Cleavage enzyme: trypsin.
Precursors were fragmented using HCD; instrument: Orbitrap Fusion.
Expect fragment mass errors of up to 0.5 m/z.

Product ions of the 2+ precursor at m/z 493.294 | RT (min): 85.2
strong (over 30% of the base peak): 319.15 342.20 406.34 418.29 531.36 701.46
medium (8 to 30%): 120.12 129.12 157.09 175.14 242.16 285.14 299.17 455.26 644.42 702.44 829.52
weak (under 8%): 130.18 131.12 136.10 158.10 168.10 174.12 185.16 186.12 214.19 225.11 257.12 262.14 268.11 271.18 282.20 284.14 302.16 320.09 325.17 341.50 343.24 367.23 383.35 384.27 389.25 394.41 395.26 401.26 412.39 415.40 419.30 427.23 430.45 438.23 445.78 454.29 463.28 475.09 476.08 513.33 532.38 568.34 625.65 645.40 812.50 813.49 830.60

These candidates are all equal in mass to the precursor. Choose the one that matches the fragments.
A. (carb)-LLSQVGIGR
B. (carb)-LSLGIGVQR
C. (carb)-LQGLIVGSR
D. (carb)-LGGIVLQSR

Option C.

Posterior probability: 90%
What each peak is: 175.14 -> y1; 262.14 -> y2; 319.15 -> y3; 418.29 -> y4; 531.36 -> y5; 644.42 -> y6; 701.46 -> y7; 829.52 -> y8; 157.09 -> b1; 285.14 -> b2; 342.20 -> b3; 455.26 -> b4; 568.34 -> b5; 302.16 -> y3-NH3; 401.26 -> y4-NH3; 513.33 -> y5-H2O; 812.50 -> y8-NH3; 268.11 -> b2-NH3; 325.17 -> b3-NH3; 438.23 -> b4-NH3; 129.12 -> a1; 419.30 -> y4 iso1; 532.38 -> y5 iso1; 645.40 -> y6 iso1; 702.44 -> y7 iso1; 813.49 -> y8-NH3 iso1; 830.60 -> y8 iso1